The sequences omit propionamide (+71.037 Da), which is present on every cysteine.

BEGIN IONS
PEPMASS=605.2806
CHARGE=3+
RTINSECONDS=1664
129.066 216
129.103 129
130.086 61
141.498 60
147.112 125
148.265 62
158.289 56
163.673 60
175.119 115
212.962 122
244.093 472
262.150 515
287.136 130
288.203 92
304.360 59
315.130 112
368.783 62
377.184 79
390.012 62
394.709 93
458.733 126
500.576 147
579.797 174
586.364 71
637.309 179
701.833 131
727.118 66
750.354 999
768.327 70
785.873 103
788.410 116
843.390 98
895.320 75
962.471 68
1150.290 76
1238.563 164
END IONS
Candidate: GADAPEDIEARPTGGDSR
Conf.: very high, 99%
Also possible: -
Modified residues: none
Elemental formula: C72H116N24O31
Backbone bonds with an ion: 9 of 17
From protein: Serine/threonine-protein phosphatase 4 regulatory subunit 1 (PPP4R1, A0AAA9RZ41)
Position in protein: 374-391
Species: Bos taurus
Neutral mass: 1812.820 Da
Residues the ladder does not order: G1-A2, I8-E9, A10-D16
Fragment ions:
  129.07 b2
  175.12 y1
  244.09 b3
  262.15 y2
  287.14 a4
  315.13 b4
  458.73 y9(2+)
  579.80 y11(2+)
  637.31 y12(2+)
  701.83 y13(2+)
  750.35 y14(2+)
  768.33 b16-NH3(2+)
  785.87 y15(2+)
  843.39 y16(2+)

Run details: The sample under study is from Bos taurus. Experimental condition: strain: German Holstein; material: kidney cortex and medulla; medium: total mixed ration, 15% crude protein. Digestion enzyme: trypsin. Tandem mass spectra were obtained on Q Exactive HF.